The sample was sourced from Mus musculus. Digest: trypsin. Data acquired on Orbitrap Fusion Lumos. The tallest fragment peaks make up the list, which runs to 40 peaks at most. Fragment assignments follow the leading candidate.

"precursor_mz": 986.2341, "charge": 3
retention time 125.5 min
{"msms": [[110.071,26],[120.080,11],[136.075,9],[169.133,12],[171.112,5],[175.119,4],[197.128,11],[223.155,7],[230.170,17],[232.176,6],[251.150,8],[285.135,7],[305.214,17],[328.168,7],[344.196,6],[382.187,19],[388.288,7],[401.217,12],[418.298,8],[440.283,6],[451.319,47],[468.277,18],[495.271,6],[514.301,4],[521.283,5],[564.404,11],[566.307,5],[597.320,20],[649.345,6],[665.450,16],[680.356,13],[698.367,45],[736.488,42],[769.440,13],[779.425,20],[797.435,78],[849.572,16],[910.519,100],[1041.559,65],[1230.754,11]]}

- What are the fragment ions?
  {"451.319": "y1 +K(+304.21)", "564.404": "y2 +I", "665.450": "y3 +T", "736.488": "y4 +A", "849.572": "y5 +I", "1230.754": "y8 +PFH", "468.277": "b1 +(+304.21)-Y", "597.320": "b2 +E", "698.367": "b3 +T", "797.435": "b4 +V", "910.519": "b5 +I", "1041.559": "b6 +M", "680.356": "b3-H2O", "779.425": "b4-H2O", "440.283": "a1", "769.440": "a4", "169.133": "PV-CO internal", "171.112": "GI internal", "197.128": "PV internal", "223.155": "HI-CO internal", "251.150": "HI internal", "285.135": "FH internal", "328.168": "MPV internal", "344.196": "PVF internal", "382.187": "PFH internal", "401.217": "PVFG internal", "495.271": "PFHI internal", "514.301": "PVFGI internal", "566.307": "PFHIA internal", "110.071": "imm H", "120.080": "imm F", "136.075": "imm Y", "305.214": "whole tag"}

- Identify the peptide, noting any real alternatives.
  (+304.21)-YETVIMPVFGIATPFHIATIK(+304.21) [0.99]

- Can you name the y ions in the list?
  y1, y2, y3, y4, y5 and y8.

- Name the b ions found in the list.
  b1, b2, b3, b4, b5 and b6.